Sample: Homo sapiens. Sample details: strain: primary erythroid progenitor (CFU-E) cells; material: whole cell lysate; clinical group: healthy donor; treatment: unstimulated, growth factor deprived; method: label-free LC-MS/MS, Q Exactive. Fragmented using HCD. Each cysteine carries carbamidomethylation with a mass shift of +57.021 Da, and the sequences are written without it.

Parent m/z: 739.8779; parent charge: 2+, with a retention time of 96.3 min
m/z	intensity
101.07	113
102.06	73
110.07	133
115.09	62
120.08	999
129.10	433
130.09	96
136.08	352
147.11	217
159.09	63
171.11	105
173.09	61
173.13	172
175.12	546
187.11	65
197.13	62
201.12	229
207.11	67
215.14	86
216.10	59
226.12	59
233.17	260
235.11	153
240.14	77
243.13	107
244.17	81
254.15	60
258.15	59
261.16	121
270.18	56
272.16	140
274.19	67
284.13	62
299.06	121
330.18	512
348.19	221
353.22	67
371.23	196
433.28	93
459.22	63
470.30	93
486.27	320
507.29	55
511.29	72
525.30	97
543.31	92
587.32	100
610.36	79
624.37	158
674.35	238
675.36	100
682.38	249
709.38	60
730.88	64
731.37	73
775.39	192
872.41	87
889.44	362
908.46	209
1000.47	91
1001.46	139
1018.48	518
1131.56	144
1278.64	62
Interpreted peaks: 102.06 = E immonium | 120.08 = F immonium | 173.13 = a2 | 175.12 = y1 | 197.13 = internal-PV | 201.12 = b2 | 207.11 = internal-SF-28 | 215.14 = internal-IE-28 | 216.10 = internal-NT | 233.17 = internal-FI-28 | 235.11 = internal-SF | 243.13 = internal-IE | 261.16 = internal-FI | 330.18 = b3-18 | 348.19 = b3 | 486.27 = y4 | 587.32 = y5 | 674.35 = y6 | 775.39 = y7 | 872.41 = y8-17 | 889.44 = y8 | 1000.47 = y9-18 | 1001.46 = y9-17 | 1018.48 = y9 | 1131.56 = y10 | 1278.64 = y11
Suggested sequence: ISFIENTSTPVDR
Confidence in the match: almost certain, 99%
Alternative assignments: none close
Modifications: none
Molecular formula: C64H103N17O23
Monoisotopic mass: 1477.7413 Da
Error: -0.0 ppm
Bonds covered: 9 of 12
Protein: TBC1 domain family member 23 (TBC1D23, Q9NUY8)
Residues: 506-518
Species: Homo sapiens
Precursor neutral mass: 1477.741 Da